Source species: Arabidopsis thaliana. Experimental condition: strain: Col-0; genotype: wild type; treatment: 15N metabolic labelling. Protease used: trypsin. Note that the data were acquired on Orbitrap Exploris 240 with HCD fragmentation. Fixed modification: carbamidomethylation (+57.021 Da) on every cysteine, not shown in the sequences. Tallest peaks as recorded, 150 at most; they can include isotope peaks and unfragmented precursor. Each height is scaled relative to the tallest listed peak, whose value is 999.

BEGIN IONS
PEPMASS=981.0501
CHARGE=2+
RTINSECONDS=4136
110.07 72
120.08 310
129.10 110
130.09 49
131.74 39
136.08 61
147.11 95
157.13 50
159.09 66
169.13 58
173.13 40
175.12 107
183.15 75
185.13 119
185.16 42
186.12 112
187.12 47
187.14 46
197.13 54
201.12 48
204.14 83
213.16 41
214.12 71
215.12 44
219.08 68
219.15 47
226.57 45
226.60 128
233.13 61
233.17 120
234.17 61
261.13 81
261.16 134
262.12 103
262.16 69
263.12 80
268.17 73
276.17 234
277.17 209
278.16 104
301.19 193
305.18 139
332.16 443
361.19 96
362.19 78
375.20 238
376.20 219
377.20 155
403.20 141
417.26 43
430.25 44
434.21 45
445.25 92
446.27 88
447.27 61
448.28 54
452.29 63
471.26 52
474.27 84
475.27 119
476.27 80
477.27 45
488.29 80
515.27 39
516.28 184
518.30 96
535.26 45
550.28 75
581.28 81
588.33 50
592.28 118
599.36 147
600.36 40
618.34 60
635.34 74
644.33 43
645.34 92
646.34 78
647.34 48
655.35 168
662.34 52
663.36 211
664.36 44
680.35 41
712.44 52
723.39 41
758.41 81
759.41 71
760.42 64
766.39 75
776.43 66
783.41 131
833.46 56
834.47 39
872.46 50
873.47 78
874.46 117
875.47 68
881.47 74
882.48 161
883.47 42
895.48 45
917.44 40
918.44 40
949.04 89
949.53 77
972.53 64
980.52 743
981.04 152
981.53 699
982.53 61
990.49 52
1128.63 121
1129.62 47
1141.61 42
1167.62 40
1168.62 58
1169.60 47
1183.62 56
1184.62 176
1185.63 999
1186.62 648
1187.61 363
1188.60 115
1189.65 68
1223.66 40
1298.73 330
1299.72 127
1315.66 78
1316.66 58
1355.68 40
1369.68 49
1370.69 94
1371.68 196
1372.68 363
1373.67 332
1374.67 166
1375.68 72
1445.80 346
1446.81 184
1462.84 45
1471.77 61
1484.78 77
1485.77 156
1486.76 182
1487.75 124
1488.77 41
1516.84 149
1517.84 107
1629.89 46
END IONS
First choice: LAM(+15.99)LAFLGFVVQHNVTGK
Match confidence: confident
Close rivals: -
PTMs: oxidation on M3
Monoisotopic mass: 1960.0604 Da
Mass error: +12.8 ppm
Matched intensity: 41%
Bonds covered: 14 of 17
Precursor neutral mass: 1960.086 Da
Annotated peaks:
| m/z | ion |
|---|---|
| 147.11 | y1 |
| 204.14 | y2 |
| 305.18 | y3 |
| 518.30 | y5 |
| 655.35 | y6 |
| 783.41 | y7 |
| 882.48 | y8 |
| 1128.63 | y10 |
| 1185.63 | y11 |
| 1298.73 | y12 |
| 1445.80 | y13 |
| 723.39 | y13(2+) |
| 1516.84 | y14 |
| 185.13 | b2 |
| 332.16 | b3 |
| 445.25 | b4 |
| 516.28 | b5 |
| 663.36 | b6 |
| 776.43 | b7 |
| 833.46 | b8 |
| 129.10 | y1-H2O |
| 130.09 | y1-NH3 |
| 186.12 | y2-H2O |
| 766.39 | y7-NH3 |
| 1167.62 | y11-H2O |
| 1168.62 | y11-NH3 |
| 268.17 | b3-CH4SO |
| 452.29 | b5-CH4SO |
| 599.36 | b6-CH4SO |
| 645.34 | b6-H2O |
| 712.44 | b7-CH4SO |
| 157.13 | a2 |
| 488.29 | a5 |
| 949.04 | parent-CH4SO(2+) |
| 972.53 | parent-NH3(2+) |
| 981.04 | parent(2+) |
| 173.13 | internal VT-CO |
| 201.12 | internal VT |
| 214.12 | internal NV |
| 219.08 | internal AM(+15.99) |
| 233.13 | internal M(+15.99)L-CO |
| 233.17 | internal FL-CO |
| 261.13 | internal M(+15.99)L |
| 261.16 | internal FL |
| 474.27 | internal FVVQ |
| 110.07 | immonium H |
| 120.08 | immonium F |
| 600.36 | b6-CH4SO 13C |
| 646.34 | b6-H2O 13C |
| 664.36 | b6 13C |
| 834.47 | b8 13C |
| 1129.62 | y10 13C |
| 1299.72 | y12 13C |
| 1446.81 | y13 13C |
| 1517.84 | y14 13C |